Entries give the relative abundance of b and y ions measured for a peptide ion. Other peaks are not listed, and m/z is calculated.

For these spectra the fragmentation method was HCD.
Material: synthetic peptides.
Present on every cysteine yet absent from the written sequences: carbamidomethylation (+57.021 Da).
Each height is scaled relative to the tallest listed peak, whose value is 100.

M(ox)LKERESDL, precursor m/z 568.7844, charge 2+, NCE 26
261.127 20 b2
438.725 20 y7++
445.724 10 b7++
503.237 100 b8++
748.347 40 y6
876.442 50 y7

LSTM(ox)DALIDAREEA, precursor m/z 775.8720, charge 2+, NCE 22
201.123 10 b2
219.098 4 y2
302.171 3 b3
348.140 7 y3
449.206 11 b4
504.241 23 y4
564.233 17 b5
575.278 42 y5
625.290 3 y11++
635.271 18 b6
675.814 12 y12++
690.305 100 y6
719.330 2 y13++
731.348 15 b13++
748.355 27 b7
803.389 59 y7
861.439 13 b8
916.473 32 y8
976.466 6 b9
987.511 13 y9
1047.503 2 b10
1102.537 12 y10
1249.573 3 y11

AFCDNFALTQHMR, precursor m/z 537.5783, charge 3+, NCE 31
175.119 31 y1
219.113 34 b2
286.142 3 y4++
306.159 23 y2
336.666 12 y5++
379.143 11 b3
393.208 12 y6++
428.727 14 y7++
443.218 43 y3
502.261 15 y8++
559.282 20 y9++
571.277 43 y4
608.213 17 b5
616.796 34 y10++
672.325 100 y5
696.811 89 y11++
755.282 5 b6
770.345 3 y12++
785.409 85 y6
856.446 85 y7
1003.514 23 y8
1117.557 12 y9
1232.584 5 y10

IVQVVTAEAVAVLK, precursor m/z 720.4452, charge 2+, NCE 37
147.113 10 y1
213.160 38 b2
260.197 18 y2
341.218 100 b3
359.265 14 y3
430.302 28 y4
440.287 19 b4
529.371 13 y5
539.355 2 b5
600.408 14 y6
711.440 2 b7
729.451 16 y7
800.488 18 y8
840.483 3 b8
901.535 38 y9
911.520 1 b9
1000.604 35 y10
1099.672 13 y11
1227.731 5 y12

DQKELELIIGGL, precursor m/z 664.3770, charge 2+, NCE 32
132.102 90 y1
189.123 87 y2
244.093 16 b2
246.145 81 y3
359.229 69 y4
372.188 15 b3
428.724 22 b7++
472.313 5 y5
485.266 28 b8++
501.230 22 b4
585.397 6 y6
606.864 3 y11++
614.314 19 b5
743.357 32 b6
856.441 100 b7
969.525 69 b8
1082.609 11 b9

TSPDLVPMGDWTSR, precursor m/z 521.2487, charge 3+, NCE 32
175.119 23 y1
189.087 38 b2
262.151 10 y2
363.199 15 y3
475.213 82 y8++
514.251 43 b5
524.748 2 y9++
549.278 67 y4
613.319 35 b6
664.305 18 y5
710.372 12 b7
721.326 100 y6
852.367 45 y7
949.420 90 y8
1048.488 4 y9
1161.572 2 y10

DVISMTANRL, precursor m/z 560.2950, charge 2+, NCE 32
132.102 5 y1
215.103 43 b2
288.203 1 y2
328.187 7 b3
353.189 1 y6++
402.246 6 y3
415.219 4 b4
473.283 15 y4
574.331 37 y5
705.371 34 y6
792.403 100 y7
905.487 27 y8

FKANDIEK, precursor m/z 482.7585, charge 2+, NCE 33
147.113 26 y1
276.155 12 y2
288.642 1 b5++
347.208 4 b3
389.239 11 y3
409.224 23 y7++
461.251 1 b4
504.266 6 y4
576.278 7 b5
618.309 11 y5
689.346 100 y6
817.441 15 y7

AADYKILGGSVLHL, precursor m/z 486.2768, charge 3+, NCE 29
132.102 3 y1
143.081 79 b2
241.160 2 y4++
258.108 17 b3
269.161 75 y2
275.137 2 b5++
284.676 4 y5++
313.187 2 y6++
331.679 1 b6++
382.245 32 y3
388.221 1 b7++
398.240 3 y8++
421.172 9 b4
481.313 12 y4
518.829 31 y10++
549.267 10 b5
568.345 10 y5
600.361 36 y11++
625.367 19 y6
657.874 65 y12++
662.351 37 b6
663.364 12 b13++
682.388 100 y7
693.393 35 y13++
775.435 4 b7
795.472 60 y8
832.456 1 b8
908.556 37 y9
976.510 1 b10
1036.651 3 y10

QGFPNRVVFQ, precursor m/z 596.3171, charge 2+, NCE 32
147.076 41 y1
186.087 20 b2
294.145 34 y2
333.156 25 b3
400.214 2 b7++
430.243 8 y7++
449.748 1 b8++
523.283 2 b9++
648.383 2 y5
700.353 3 b6
762.426 5 y6
799.421 6 b7
859.478 100 y7
898.489 22 b8
1006.547 14 y8
1045.558 9 b9
1063.568 9 y9

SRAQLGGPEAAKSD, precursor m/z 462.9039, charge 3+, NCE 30
134.045 3 y1
221.077 8 y2
222.122 4 b4++
244.140 3 b2
278.664 2 b5++
307.174 3 b6++
335.685 3 b7++
349.172 20 y3
359.174 100 y7++
384.212 1 b8++
387.685 10 y8++
420.209 23 y4
443.236 43 b4
448.733 2 b9++
491.246 45 y5
556.320 15 b5
613.342 37 b6
620.289 27 y6
627.333 2 b13++
670.363 94 b7
717.341 16 y7
774.363 6 y8
831.384 7 y9
896.458 2 b9
1038.533 1 b11

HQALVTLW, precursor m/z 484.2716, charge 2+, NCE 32
205.097 100 y1
266.125 30 b2
318.181 14 y2
325.685 7 b6++
337.162 21 b3
450.246 44 b4
549.314 34 b5
650.362 37 b6
763.446 13 b7